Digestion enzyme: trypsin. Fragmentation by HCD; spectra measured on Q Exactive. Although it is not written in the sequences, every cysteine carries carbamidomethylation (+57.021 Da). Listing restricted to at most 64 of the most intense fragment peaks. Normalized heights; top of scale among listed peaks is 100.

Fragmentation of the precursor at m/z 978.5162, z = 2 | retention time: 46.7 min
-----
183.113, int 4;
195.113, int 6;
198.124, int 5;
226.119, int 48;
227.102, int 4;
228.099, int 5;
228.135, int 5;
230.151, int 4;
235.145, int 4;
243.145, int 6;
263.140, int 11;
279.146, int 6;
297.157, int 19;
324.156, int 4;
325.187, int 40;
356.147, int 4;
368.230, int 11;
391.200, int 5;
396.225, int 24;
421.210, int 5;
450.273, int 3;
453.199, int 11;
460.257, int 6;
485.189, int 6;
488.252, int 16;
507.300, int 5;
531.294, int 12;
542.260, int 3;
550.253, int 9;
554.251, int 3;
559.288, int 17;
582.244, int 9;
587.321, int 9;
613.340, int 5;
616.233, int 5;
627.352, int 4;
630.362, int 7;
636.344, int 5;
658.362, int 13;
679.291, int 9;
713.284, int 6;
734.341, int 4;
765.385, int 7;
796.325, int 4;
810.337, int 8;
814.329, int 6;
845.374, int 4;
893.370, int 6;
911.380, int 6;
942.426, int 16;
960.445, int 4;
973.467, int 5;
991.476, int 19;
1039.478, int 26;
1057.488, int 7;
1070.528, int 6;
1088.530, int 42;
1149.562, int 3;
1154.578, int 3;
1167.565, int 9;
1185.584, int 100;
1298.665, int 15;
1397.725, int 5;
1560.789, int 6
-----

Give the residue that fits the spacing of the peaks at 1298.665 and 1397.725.
Difference 99.060, in line with valine (V) (residue mass 99.068).

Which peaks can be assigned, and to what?
y4 (507.300) | y5 +E (636.344) | y6 +E (765.385) | y8 +PE (991.476) | y9 +P (1088.530) | y10 +P (1185.584) | y11 +L (1298.665) | y12 +V (1397.725) | y13 +Y (1560.789) | b3 +APQ (297.157) | b4 +V (396.225) | b5 +Y (559.288) | b6 +V (658.362) | y8-H2O (973.467) | y9-H2O (1070.528) | y10-H2O (1167.565) | b3-H2O (279.146) | b5-NH3 (542.260) | a4 (368.230) | a5 (531.294) | a6 (630.362) | internal-PP (195.113) | internal-PQ-CO (198.124) | internal-PQ (226.119) | internal-PE (227.102) | internal-QV (228.135) | internal-TK (230.151) | internal-VY-CO (235.145) | internal-VY (263.140) | internal-PPE (324.156) | internal-PQV (325.187) | internal-PEE (356.147) | internal-QVY (391.200) | internal-PPPE (421.210) | internal-PPEE (453.199) | internal-PEEE (485.189) | internal-PQVY (488.252) | internal-PPPEE (550.253) | internal-PPEEE (582.244) | internal-PQVYV (587.321) | internal-PEEEM (616.233) | internal-PPPEEE (679.291) | internal-PPEEEM (713.284)

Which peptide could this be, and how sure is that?
  APQVYVLPPPEEEMTKK [confident]